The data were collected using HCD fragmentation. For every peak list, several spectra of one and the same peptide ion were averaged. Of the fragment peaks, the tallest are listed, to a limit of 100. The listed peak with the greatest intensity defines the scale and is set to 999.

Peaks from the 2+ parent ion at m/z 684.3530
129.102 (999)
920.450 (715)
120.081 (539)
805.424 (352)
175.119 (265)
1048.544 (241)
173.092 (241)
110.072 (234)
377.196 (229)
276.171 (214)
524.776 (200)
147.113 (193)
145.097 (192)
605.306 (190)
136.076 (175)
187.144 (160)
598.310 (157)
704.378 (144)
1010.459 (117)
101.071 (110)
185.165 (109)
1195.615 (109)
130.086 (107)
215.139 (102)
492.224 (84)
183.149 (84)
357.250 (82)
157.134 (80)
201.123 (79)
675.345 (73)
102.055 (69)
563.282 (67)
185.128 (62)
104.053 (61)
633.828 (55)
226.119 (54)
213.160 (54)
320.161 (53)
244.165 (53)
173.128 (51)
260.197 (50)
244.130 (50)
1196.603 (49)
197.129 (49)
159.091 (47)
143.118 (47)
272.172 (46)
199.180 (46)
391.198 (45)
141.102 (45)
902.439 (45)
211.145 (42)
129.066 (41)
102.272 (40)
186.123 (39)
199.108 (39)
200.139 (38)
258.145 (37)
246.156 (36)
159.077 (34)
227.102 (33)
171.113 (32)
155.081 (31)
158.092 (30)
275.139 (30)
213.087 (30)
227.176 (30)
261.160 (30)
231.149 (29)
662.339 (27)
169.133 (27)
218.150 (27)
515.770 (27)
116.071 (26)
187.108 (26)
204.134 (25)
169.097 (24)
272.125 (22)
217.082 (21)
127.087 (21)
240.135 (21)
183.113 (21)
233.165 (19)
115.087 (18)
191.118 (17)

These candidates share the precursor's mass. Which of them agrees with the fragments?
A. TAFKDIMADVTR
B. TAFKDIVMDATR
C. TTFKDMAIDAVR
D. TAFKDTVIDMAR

Answer: D

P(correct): 99%
Explained peaks: 920.450 [y8+]; 120.081 [imm. F]; 805.424 [y7+]; 175.119 [y1+]; 1048.544 [y9+]; 173.092 [b2+]; 377.196 [y3+]; 276.171 [int FK]; 524.776 [y9++]; 145.097 [a2+]; 605.306 [y5+]; 598.310 [y10++]; 704.378 [y6+]; 185.165 [int VI-CO]; 1195.615 [y10+]; 492.224 [y4+]; 201.123 [int TV]; 675.345 [precursor-H2O++]; 563.282 [b5+]; 104.053 [imm. M]; 633.828 [y11++]; 213.160 [int VI]; 320.161 [b3+]; 173.128 [int TV-CO]; 244.130 [int KD]; 1196.603 [y10+ isotope]; 391.198 [int FKD]; 902.439 [y8-H2O+]; 246.156 [y2+]; 155.081 [b2-H2O+]; 158.092 [y1-NH3+]; 515.770 [y9-H2O++]; 217.082 [int DT]; 183.113 [int TV-H2O]